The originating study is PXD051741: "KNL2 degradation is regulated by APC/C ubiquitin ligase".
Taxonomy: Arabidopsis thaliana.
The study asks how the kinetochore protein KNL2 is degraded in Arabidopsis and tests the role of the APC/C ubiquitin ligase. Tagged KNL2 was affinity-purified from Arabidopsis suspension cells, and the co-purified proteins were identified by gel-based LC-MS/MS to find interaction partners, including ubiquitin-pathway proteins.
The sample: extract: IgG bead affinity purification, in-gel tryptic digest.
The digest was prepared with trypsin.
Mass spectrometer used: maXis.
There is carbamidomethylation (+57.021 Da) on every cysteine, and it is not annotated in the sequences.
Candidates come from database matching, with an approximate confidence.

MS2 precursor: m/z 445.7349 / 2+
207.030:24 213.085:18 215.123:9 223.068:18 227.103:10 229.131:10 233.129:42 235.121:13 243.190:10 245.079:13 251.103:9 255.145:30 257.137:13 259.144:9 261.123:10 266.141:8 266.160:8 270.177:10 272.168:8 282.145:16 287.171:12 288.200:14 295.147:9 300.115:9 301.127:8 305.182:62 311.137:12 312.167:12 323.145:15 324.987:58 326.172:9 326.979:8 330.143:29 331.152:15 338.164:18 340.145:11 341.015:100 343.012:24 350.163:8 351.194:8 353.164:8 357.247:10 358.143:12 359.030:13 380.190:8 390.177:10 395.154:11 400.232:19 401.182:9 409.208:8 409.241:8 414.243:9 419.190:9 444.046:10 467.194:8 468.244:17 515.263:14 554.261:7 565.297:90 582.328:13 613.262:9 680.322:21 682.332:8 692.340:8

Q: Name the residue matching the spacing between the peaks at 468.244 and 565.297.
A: A gap of 97.053 fits proline (P), residue mass 97.053.

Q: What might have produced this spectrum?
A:
#1 LPDPYSAK: 0.95

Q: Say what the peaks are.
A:
305.182 → y_3 +SAK
468.244 → y_4 +Y
565.297 → y_5 +P
680.322 → y_6 +D
326.172 → b_3 +LPD
287.171 → y_3-H2O
380.190 → y_7-H2O^2
419.190 → internal-PYSA

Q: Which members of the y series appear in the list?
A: y3, y4, y5 and y6.

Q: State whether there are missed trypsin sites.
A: No, none.